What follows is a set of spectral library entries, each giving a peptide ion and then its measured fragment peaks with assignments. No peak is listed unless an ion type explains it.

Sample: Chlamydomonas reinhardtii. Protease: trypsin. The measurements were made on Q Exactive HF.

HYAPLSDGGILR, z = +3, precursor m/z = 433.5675
[110.072, 11] = Imm-H
[158.092, 5] = y1-NH3
[175.119, 29] = y1
[271.178, 6] = y2-NH3
[288.204, 14] = y2
[301.129, 35] = b2
[354.155, 51] = b3-H2O
[372.166, 85] = b3
[458.310, 21] = y4
[469.221, 16] = b4
[515.330, 100] = y5
[630.360, 34] = y6
Certainty: high

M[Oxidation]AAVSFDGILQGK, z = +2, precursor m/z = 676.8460
[191.085, 14] = a2
[204.135, 7] = y2
[219.080, 43] = b2
[226.119, 12] = b3-CH4SO
[262.122, 4] = a3
[290.117, 40] = b3
[315.165, 10] = y3-NH3
[332.194, 17] = y3
[445.277, 36] = y4
[730.409, 24] = y7
[964.515, 100] = y9
Certainty: high

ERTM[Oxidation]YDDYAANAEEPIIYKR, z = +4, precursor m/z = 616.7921
[136.076, 10] = Imm-Y
[175.119, 3] = y1
[183.149, 1] = PI-CO internal
[186.088, 3] = AN internal
[201.087, 2] = AE internal
[211.144, 2] = PI internal
[257.124, 1] = AAN internal
[315.130, 1] = NAE internal
[395.251, 2] = y6^2
[450.773, 3] = y7-H2O^2
[466.276, 7] = y3
[516.223, 6] = b4-H2O
[579.360, 7] = y4
[789.498, 100] = y6
[863.355, 23] = b7-CH4SO
[910.321, 5] = b7-NH3
[918.544, 22] = y7
[927.350, 70] = b7
[1047.577, 35] = y8
[1090.412, 12] = b8
[1118.610, 16] = y9
Certainty: high

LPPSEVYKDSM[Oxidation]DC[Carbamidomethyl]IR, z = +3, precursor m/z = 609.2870
[136.076, 6] = Imm-Y
[175.120, 9] = y1
[183.150, 11] = a2
[211.144, 5] = b2
[296.125, 10] = PSE-H2O internal
[314.134, 18] = PSE internal
[316.149, 8] = SEV internal
[411.189, 4] = PPSE internal
[413.200, 18] = PSEV internal
[448.233, 18] = y3
[550.262, 11] = b10-NH3^2
[563.258, 10] = y4
[571.588, 19] = y14^3
[646.298, 9] = y5-CH4SO
[727.835, 15] = y12-CH4SO^2
[733.327, 38] = y6-CH4SO
[759.830, 26] = y12^2
[776.361, 70] = y13-CH4SO^2
[808.359, 73] = y13^2
[848.354, 100] = y7-CH4SO
[912.356, 67] = y7
[976.452, 81] = y8-CH4SO
[1040.446, 38] = y8
Certainty: high

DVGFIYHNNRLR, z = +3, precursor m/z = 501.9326
[110.072, 3] = Imm-H
[120.081, 6] = Imm-F
[136.076, 5] = Imm-Y
[158.092, 2] = y1-NH3
[175.119, 11] = y1
[177.101, 2] = GF-CO internal
[187.108, 20] = a2
[205.095, 2] = GF internal
[215.103, 3] = b2
[288.203, 2] = y2
[318.182, 1] = GFI internal
[396.716, 5] = y6-NH3^2
[405.229, 6] = y6^2
[478.246, 8] = y7-NH3^2
[486.763, 18] = y7^2
[543.304, 11] = y8^2
[616.835, 12] = y9^2
[636.835, 14] = y10-NH3^2
[645.347, 100] = y10^2
[655.363, 8] = y5-NH3
[955.493, 13] = y7-NH3
Certainty: high

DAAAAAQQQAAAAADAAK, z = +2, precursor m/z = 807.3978
[129.103, 6] = y1-H2O
[187.072, 11] = b2
[214.118, 7] = AAA internal
[240.098, 5] = b3-H2O
[258.109, 41] = b3
[285.156, 5] = AAAA internal
[289.187, 5] = y3
[311.136, 7] = b4-H2O
[329.146, 45] = b4
[372.189, 8] = a5
[382.172, 13] = b5-H2O
[400.183, 41] = b5
[404.214, 14] = y4
[453.207, 12] = b6-H2O
[471.221, 21] = b6
[475.250, 18] = y5
[546.291, 33] = y6
[563.284, 11] = y12-H2O^2
[581.266, 11] = b7-H2O
[599.281, 13] = b7
[617.328, 44] = y7
[688.365, 58] = y8
[727.345, 10] = b8
[759.401, 70] = y9
[870.432, 29] = y10-NH3
[887.457, 55] = y10
[998.498, 63] = y11-NH3
[1015.518, 66] = y11
[1126.551, 68] = y12-NH3
[1143.568, 27] = y12
[1214.613, 100] = y13
[1285.643, 45] = y14
Certainty: high